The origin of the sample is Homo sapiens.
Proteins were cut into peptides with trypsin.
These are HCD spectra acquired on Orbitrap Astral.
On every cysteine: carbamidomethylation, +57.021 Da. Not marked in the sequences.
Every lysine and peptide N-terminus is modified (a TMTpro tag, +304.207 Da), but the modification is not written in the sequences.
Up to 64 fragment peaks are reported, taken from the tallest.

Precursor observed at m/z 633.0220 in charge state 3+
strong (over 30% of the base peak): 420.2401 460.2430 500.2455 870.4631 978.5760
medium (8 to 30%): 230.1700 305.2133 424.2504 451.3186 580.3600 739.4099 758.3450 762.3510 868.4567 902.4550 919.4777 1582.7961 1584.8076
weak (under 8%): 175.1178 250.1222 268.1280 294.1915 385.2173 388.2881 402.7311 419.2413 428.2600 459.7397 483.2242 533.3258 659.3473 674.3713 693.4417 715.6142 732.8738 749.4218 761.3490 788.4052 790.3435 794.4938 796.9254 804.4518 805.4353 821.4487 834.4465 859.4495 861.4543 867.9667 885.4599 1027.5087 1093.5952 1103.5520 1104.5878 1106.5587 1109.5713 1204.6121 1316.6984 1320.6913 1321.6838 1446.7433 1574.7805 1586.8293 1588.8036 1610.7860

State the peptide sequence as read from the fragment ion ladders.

The precursor ion (m/z 633.0220, charge 3+) has a neutral mass of 1896.044 Da.

Take water plus a proton (19.018) as the start and read the y series from the C-terminus:
y1 451.3186: +432.3008 = K(+304.21)
y2 580.3600: +129.0414 = E
y3 693.4417: +113.0817 = L/I
y4 794.4938: +101.0521 = T
y6 978.5760: +184.0822 = possibly P + S
y7 1093.5952: +115.0192 = D
Last y ion to MH+: 803.46 = a gap that this step does not resolve

The b ladder begins at 1.007 (a proton) and is read from the N-terminus:
b1 420.2401: +419.2328 = D with the terminal +304.21
b2 533.3258: +113.0857 = L/I
b4 804.4518: +271.1260 = possibly D + R
b5 919.4777: +115.0259 = D
b7 1103.5520: +184.0743 = possibly P + S
b8 1204.6121: +101.0601 = T
b10 1446.7433: +242.1312 = possibly E + L/I
Step from the final b ion to the whole peptide (MH+ - H2O): 432.30 = K(+304.21)

Sequence with mass gaps: DL[271.1260]D[184.0743]TLEK. Read L as L or I.

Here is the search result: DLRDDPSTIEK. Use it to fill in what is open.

271.1260: RD, 271.128 by calculation
184.0743: PS, 184.085 by calculation
The peptide's calculated mass is 1896.045 Da.

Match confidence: very strong
Identified fragments: 460.2430 (b5++), 978.5760 (y6), 420.2401 (b1), 500.2455 (internal LRDD), 739.4099 (y10++), 580.3600 (y2), 451.3186 (y1), 919.4777 (b5), 305.2133 (cleaved tag), 902.4550 (b5-NH3), 794.4938 (y4), 402.7311 (b4++), 693.4417 (y3), 1446.7433 (b10), 385.2173 (internal LRD), 659.3473 (b9++), 1103.5520 (b7), 1204.6121 (b8), 533.3258 (b2), 804.4518 (b4), 1093.5952 (y7)